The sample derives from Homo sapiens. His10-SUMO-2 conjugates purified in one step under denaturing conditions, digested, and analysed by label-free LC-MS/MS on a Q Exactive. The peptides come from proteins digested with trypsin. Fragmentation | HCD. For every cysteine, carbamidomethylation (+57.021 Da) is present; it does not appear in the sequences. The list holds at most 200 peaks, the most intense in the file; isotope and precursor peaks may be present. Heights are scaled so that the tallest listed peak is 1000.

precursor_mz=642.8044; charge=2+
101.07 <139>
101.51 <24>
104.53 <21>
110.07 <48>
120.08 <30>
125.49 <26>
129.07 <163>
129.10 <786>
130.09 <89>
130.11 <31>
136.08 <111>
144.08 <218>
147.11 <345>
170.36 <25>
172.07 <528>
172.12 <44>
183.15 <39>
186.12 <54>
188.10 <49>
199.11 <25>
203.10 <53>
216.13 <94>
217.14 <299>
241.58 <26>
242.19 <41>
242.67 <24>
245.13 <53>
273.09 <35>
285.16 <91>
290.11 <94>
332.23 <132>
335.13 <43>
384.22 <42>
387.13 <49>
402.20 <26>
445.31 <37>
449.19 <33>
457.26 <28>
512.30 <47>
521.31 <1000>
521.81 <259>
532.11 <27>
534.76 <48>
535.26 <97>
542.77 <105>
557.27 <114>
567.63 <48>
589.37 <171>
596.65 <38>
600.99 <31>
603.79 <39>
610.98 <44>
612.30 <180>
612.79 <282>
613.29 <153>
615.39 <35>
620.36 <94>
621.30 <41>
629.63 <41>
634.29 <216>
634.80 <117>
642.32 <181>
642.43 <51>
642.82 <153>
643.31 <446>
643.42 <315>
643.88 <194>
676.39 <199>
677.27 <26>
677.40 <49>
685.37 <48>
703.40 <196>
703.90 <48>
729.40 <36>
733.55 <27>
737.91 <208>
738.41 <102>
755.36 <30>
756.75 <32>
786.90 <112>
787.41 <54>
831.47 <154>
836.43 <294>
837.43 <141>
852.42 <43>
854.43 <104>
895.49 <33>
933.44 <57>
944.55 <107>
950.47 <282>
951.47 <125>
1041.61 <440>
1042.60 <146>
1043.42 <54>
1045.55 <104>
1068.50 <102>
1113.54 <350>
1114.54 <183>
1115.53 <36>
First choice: [Carbamyl]-QYNCSGSLGKK
ID confidence: confident, 99%
Formula: C52H85N17O19S | Monoisotopic mass: 1283.5928 Da | Precursor error: +1.1 ppm | Share of listed intensity explained: 37% | Bonds covered: 8 of 10 | From protein: BEN domain-containing protein 3 (BEND3, Q5T5X7) | Organism: Homo sapiens | Order not shown by the fragments: G6-S7, G9-K10
Marked peaks: 101.07 immonium Q, 129.10 y1-H2O, 130.09 y1-NH3, 130.11 y1-H2O iso1, 136.08 immonium Y, 144.08 a1, 147.11 y1, 172.07 b1, 332.23 y3, 335.13 b2, 445.31 y4, 449.19 b3, 557.27 y10++, 589.37 y6, 634.29 prec-NH3++, 676.39 y7, 677.40 y7 iso1, 836.43 y8, 837.43 y8 iso1, 933.44 y9-NH3, 950.47 y9, 951.47 y9 iso1, 1113.54 y10, 1114.54 y10 iso1